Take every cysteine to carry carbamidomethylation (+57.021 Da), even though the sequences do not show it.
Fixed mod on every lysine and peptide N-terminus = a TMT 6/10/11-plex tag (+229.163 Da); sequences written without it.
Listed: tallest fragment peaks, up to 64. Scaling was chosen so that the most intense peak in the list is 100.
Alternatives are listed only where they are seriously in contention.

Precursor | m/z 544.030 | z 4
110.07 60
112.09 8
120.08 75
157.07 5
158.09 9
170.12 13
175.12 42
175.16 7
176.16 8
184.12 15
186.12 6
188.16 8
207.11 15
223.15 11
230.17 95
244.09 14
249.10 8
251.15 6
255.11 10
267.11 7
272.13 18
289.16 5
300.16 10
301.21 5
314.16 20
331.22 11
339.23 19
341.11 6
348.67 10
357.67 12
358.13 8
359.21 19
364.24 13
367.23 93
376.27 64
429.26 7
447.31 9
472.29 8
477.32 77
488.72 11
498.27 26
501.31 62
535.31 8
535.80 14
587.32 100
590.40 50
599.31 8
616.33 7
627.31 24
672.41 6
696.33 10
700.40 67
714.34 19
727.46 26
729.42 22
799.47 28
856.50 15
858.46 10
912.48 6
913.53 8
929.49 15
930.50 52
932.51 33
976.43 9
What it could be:
  HMESFDQNVEHITK: 99%
Elemental formula: C89[13C]8H151N23[15N]2O29S
Monoisotopic mass: 2172.1039 Da
Intensity explained: 55%
Bonds covered: 11 of 13
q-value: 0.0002
Precursor neutral mass: 2172.091 Da
Order not fixed by the main ion series: F5-D6, N8-V9
Peak labels: imm H (110.07) | imm F (120.08) | b1²⁺ (184.12) | int. HI-CO (223.15) | tag ion (230.17) | int. DQ (244.09) | int. EH-H2O (249.10) | int. HI (251.15) | int. EH (267.11) | b3²⁺ (314.16) | a1 (339.23) | b4-H2O²⁺ (348.67) | b4²⁺ (357.67) | int. DQN (358.13) | y4²⁺ (364.24) | b1 (367.23) | y1 (376.27) | y2 (477.32) | b6²⁺ (488.72) | b2 (498.27) | y7²⁺ (535.31) | y3 (590.40) | a3 (599.31) | b3 (627.31) | b4-H2O (696.33) | b4 (714.34) | y4 (727.46) | y5 (856.50) | b6 (976.43)

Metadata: Enzyme: trypsin. Spectra were acquired by HCD fragmentation.